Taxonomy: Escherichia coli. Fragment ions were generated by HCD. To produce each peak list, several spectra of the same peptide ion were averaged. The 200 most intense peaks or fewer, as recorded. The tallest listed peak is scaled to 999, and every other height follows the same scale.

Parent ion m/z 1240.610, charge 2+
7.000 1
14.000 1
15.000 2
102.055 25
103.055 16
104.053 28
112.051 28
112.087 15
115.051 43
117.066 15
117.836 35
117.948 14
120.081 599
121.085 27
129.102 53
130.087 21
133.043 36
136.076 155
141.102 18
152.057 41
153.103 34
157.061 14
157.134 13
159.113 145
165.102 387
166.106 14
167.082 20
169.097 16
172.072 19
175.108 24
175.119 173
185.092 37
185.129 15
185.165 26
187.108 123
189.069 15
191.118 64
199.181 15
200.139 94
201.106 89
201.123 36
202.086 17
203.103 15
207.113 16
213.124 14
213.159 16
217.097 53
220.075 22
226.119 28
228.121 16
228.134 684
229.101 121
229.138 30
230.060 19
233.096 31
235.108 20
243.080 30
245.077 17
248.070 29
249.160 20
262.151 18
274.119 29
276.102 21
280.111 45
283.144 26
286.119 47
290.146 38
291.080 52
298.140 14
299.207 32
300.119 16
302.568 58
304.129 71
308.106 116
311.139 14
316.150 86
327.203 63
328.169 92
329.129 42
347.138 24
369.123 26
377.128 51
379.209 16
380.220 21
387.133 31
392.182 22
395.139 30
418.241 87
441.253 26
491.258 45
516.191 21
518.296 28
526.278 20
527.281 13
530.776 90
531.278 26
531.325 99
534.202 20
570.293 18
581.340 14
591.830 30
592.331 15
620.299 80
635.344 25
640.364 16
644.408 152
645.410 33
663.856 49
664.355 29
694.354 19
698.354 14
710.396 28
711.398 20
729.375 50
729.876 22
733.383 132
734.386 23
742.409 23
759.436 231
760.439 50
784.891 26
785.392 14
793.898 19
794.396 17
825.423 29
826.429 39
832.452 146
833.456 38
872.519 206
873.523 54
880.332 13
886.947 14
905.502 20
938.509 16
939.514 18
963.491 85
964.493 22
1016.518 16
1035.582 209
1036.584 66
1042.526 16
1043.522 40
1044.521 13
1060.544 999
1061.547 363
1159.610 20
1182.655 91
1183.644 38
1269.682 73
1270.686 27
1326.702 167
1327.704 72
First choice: LMRFC[Carbamidomethyl]SVEMGSFYLDIIKDR - secure
Modified residues: carbamidomethylation on C5
Chemical formula: C110H174N28O31S3
Calculated monoisotopic mass: 2479.2062 Da
Backbone bonds with an ion: 14 of 19
From protein: Isoleucine--tRNA ligase (ileS, P00956)
Organism: Escherichia coli
Residues the ladder does not order: L1-C5, S6-V7
Annotated peaks:
175.119	y1
290.146	y2
418.241	y3
531.325	y4
644.408	y5
759.436	y6
872.519	y7
1035.582	y8
1182.655	y9
1269.682	y10
635.344	y10²⁺
1326.702	y11
663.856	y11²⁺
729.375	y12²⁺
793.898	y13²⁺
886.947	y15²⁺
742.409	y6-NH3
784.891	y13-H2O²⁺
276.102	int MGS
298.140	int SVE-H2O
316.150	int SVE
329.129	int C[Carbamidomethyl]SV-H2O
347.138	int C[Carbamidomethyl]SV
377.128	int FC[Carbamidomethyl]S-H2O
392.182	int YLD
395.139	int FC[Carbamidomethyl]S
102.055	immonium E
104.053	immonium M
112.087	immonium R-NH3
120.081	immonium F
133.043	immonium C(cam)
136.076	immonium Y
121.085	immonium F iso1
645.410	y5 iso1
664.355	y11²⁺ iso1
729.876	y12²⁺ iso1
760.439	y6 iso1
785.392	y13-H2O²⁺ iso1
794.396	y13²⁺ iso1
873.523	y7 iso1
1036.584	y8 iso1
1183.644	y9 iso1
1270.686	y10 iso1
1327.704	y11 iso1